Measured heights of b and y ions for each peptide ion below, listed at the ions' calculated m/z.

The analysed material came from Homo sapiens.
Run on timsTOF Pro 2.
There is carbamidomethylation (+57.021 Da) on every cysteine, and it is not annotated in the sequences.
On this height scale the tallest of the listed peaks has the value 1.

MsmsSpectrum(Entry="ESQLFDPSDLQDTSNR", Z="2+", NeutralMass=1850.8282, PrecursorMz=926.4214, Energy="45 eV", peak_list=[
    (345.140, 0.431, "b3"),
    (376.194, 0.068, "y3"),
    (458.225, 0.630, "b4"),
    (477.242, 0.466, "y4"),
    (592.269, 0.671, "y5"),
    (605.293, 0.377, "b5"),
    (720.320, 0.473, "b6"),
    (720.327, 0.891, "y6"),
    (833.411, 0.308, "y7"),
    (948.438, 0.616, "y8"),
    (1019.432, 0.247, "b9"),
    (1132.516, 0.548, "b10"),
    (1132.523, 1.000, "y10"),
    (1247.550, 0.377, "y11"),
    (1394.618, 0.068, "y12"),
    (1507.702, 0.068, "y13")
])

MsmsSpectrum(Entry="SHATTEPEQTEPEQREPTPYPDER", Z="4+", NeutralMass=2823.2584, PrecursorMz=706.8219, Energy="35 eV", peak_list=[
    (175.119, 0.052, "y1"),
    (296.135, 0.225, "b3"),
    (304.162, 0.461, "y2"),
    (388.682, 0.435, "y6++"),
    (427.188, 0.110, "b8++"),
    (491.217, 0.618, "b9++"),
    (498.231, 0.293, "b5"),
    (516.241, 0.435, "y4"),
    (541.741, 0.414, "b10++"),
    (606.262, 0.288, "b11++"),
    (627.273, 0.435, "b6"),
    (679.305, 0.576, "y5"),
    (694.334, 0.869, "y11++"),
    (724.326, 0.298, "b7"),
    (758.855, 0.900, "y12++"),
    (776.357, 0.314, "y6"),
    (807.381, 1.000, "y13++"),
    (853.369, 0.508, "b8"),
    (871.903, 0.141, "y14++"),
    (922.427, 0.833, "y15++"),
    (925.911, 0.052, "b16++"),
    (974.438, 0.120, "b17++"),
    (974.458, 0.052, "y8"),
    (981.427, 0.340, "b9"),
    (986.456, 0.257, "y16++"),
    (1050.977, 0.230, "y17++"),
    (1082.475, 0.435, "b10"),
    (1211.517, 0.099, "b11"),
    (1214.549, 0.246, "y20++")
])

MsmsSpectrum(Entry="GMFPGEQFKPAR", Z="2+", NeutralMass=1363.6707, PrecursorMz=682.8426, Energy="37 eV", peak_list=[
    (336.138, 0.380, "b3"),
    (343.209, 1.000, "y3"),
    (471.304, 0.337, "y4"),
    (618.372, 0.735, "y5"),
    (746.431, 0.367, "y6"),
    (747.313, 0.283, "b7"),
    (875.473, 0.343, "y7"),
    (894.381, 0.331, "b8"),
    (932.495, 0.247, "y8"),
    (1029.548, 0.964, "y9"),
    (1119.529, 0.355, "b10"),
    (1176.616, 0.319, "y10"),
    (1190.566, 0.126, "b11")
])

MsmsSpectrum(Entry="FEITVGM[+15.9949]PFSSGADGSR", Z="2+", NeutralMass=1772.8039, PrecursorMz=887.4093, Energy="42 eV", peak_list=[
    (277.118, 0.711, "b2"),
    (434.199, 0.722, "y4"),
    (491.250, 0.589, "b4"),
    (562.258, 1.000, "y6"),
    (590.318, 0.767, "b5"),
    (647.340, 0.711, "b6"),
    (649.290, 0.711, "y7"),
    (736.322, 0.689, "y8"),
    (794.375, 0.578, "b7"),
    (883.390, 0.411, "y9"),
    (980.443, 0.922, "y10"),
    (1127.479, 0.622, "y11"),
    (1184.500, 0.611, "y12"),
    (1212.561, 0.267, "b11"),
    (1283.568, 0.100, "y13"),
    (1384.616, 0.389, "y14"),
    (1512.667, 0.256, "b15")
])

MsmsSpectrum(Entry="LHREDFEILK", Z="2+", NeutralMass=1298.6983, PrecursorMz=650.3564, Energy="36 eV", peak_list=[
    (260.197, 1.000, "y2"),
    (651.321, 0.975, "b5"),
    (798.389, 0.636, "b6"),
    (893.461, 0.223, "y7"),
    (927.432, 0.207, "b7"),
    (1040.516, 0.760, "b8"),
    (1153.600, 0.157, "b9")
])

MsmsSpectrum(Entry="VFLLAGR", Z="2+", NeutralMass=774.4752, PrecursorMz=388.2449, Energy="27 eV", peak_list=[
    (247.144, 0.524, "b2"),
    (303.178, 0.481, "y3"),
    (360.228, 0.383, "b3"),
    (416.262, 0.809, "y4"),
    (529.346, 1.000, "y5"),
    (676.414, 0.497, "y6")
])

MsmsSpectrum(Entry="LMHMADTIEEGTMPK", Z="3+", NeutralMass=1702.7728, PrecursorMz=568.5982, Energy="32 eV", peak_list=[
    (244.166, 0.336, "y2"),
    (375.206, 0.080, "y3"),
    (382.191, 0.712, "b3"),
    (400.675, 0.832, "b7++"),
    (476.254, 0.864, "y4"),
    (513.231, 0.704, "b4"),
    (533.275, 0.720, "y5"),
    (584.268, 0.288, "b5"),
    (662.318, 0.752, "y6"),
    (699.295, 0.280, "b6"),
    (791.360, 1.000, "y7"),
    (800.343, 0.824, "b7"),
    (904.444, 0.552, "y8"),
    (1005.492, 0.416, "y9"),
    (1042.470, 0.672, "b9"),
    (1329.581, 0.080, "b12")
])

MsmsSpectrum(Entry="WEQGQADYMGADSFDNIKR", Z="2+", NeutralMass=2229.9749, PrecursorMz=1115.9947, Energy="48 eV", peak_list=[
    (530.341, 0.547, "y4"),
    (629.268, 0.573, "b5"),
    (645.368, 0.693, "y5"),
    (792.436, 0.147, "y6"),
    (879.468, 0.560, "y7"),
    (978.395, 0.547, "b8"),
    (1122.554, 1.000, "y10"),
    (1166.457, 0.427, "b10"),
    (1237.494, 0.747, "b11"),
    (1416.658, 0.533, "y12"),
    (1602.722, 0.573, "y14")
])

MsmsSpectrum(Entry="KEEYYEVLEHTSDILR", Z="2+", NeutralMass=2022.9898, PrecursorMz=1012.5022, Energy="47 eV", peak_list=[
    (603.346, 0.849, "y5"),
    (704.394, 0.356, "y6"),
    (713.314, 0.671, "b5"),
    (841.453, 0.712, "y7"),
    (1054.509, 0.274, "b8"),
    (1083.579, 0.794, "y9"),
    (1474.754, 1.000, "y12")
])

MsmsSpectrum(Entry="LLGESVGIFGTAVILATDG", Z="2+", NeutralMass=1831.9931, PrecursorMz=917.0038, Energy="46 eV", peak_list=[
    (363.151, 0.208, "y4"),
    (656.361, 0.198, "b7"),
    (769.445, 0.531, "b8"),
    (916.514, 0.323, "b9"),
    (917.494, 1.000, "y10"),
    (1145.620, 0.438, "b12"),
    (1244.688, 0.229, "b13")
])